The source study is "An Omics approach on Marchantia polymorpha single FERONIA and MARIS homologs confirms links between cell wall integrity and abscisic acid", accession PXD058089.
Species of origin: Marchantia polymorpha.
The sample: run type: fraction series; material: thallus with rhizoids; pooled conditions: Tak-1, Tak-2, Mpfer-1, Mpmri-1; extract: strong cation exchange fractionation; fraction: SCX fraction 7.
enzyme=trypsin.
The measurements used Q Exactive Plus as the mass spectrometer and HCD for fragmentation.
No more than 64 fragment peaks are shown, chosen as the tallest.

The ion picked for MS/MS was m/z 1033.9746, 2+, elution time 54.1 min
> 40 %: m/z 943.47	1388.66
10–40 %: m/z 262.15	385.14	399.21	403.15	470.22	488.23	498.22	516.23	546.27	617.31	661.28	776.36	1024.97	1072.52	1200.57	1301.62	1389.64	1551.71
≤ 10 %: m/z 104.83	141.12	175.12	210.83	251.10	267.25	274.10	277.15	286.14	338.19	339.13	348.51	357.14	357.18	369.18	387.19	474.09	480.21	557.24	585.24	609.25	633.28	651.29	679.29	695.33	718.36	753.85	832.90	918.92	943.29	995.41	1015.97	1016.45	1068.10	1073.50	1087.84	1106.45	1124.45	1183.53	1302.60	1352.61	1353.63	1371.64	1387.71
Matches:
* ETGDIYSTQEPQTAFHSR: almost certain
Mods: none | Precursor error: +0.3 ppm | Intensity explained: 79% | Species: Marchantia polymorpha | Neutral mass: 2065.935 Da | Order not shown by the fragments: E1-T2, G3-D4, P11-Q12
Peak annotations: 943.47 y8, 1388.66 y12, 1551.71 y13, 1072.52 y9, 385.14 b4-H2O, 1301.62 y11, 1024.97 precursor-H2O²⁺, 399.21 y3, 403.15 b4, 1200.57 y10, 546.27 y4, 498.22 b5-H2O, 516.23 b5, 262.15 y2, 661.28 b6-H2O, 776.36 y13²⁺, 488.23 a5, 617.31 y5, 175.12 y1, 1124.45 b10, 679.29 b6, 651.29 a6, 718.36 y6, 1183.53 y10-NH3, 832.90 y14²⁺, 274.10 internal TGD, 1371.64 y12-NH3, 480.21 internal YSTQ, 1106.45 b10-H2O, 918.92 y16²⁺, 995.41 b9, 387.19 internal TGDI, 251.10 internal YS, 277.15 internal IY, 286.14 internal GDI